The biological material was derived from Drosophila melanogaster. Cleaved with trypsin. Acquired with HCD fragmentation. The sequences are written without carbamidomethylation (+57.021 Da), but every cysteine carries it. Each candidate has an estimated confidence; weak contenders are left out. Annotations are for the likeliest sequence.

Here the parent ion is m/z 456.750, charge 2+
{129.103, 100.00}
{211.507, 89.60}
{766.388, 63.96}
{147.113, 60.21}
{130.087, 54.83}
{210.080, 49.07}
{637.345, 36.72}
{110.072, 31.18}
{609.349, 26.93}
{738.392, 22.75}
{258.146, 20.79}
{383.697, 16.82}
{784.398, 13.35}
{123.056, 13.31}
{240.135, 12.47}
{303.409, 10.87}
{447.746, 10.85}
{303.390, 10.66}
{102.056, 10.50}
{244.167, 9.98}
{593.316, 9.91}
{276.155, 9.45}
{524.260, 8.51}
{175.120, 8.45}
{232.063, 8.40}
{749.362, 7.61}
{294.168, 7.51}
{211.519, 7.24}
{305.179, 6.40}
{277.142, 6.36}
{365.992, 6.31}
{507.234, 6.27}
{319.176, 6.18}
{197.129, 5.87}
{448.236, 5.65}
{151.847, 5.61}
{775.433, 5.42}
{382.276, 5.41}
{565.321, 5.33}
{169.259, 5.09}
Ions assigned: y1 +K at 147.113 | y2 +E at 276.155 | y6 at 775.433 | b2 +HR at 294.168 | b4 +ET at 524.260 | b5 +L at 637.345 | b5^2+ at 319.176 | b6 +E at 766.388 | b6^2+ at 383.697 | y1-H2O at 129.103 | y1-NH3 at 130.087 | y2-H2O at 258.146 | b2-NH3 at 277.142 | b4-NH3 at 507.234 | b6-NH3 at 749.362 | a5 at 609.349 | a6 at 738.392 | precursor-H2O^2+ at 447.746 | precursor-NH3^2+ at 448.236 | immonium E at 102.056 | immonium H at 110.072
Candidate peptides: {"HRETLEK": 0.95}
Molecular formula: C38H65N13O13
Calculated monoisotopic mass: 911.4825 Da
Explained intensity: 65%
Bonds covered: 5 of 6
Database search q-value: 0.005
Source protein: GM14349p (anon-WO0153538.36, Q9VAC1)
Residues: 458-464
Taxon: Drosophila melanogaster
Neutral mass: 911.485 Da
Stretches of unproven order: E3-T4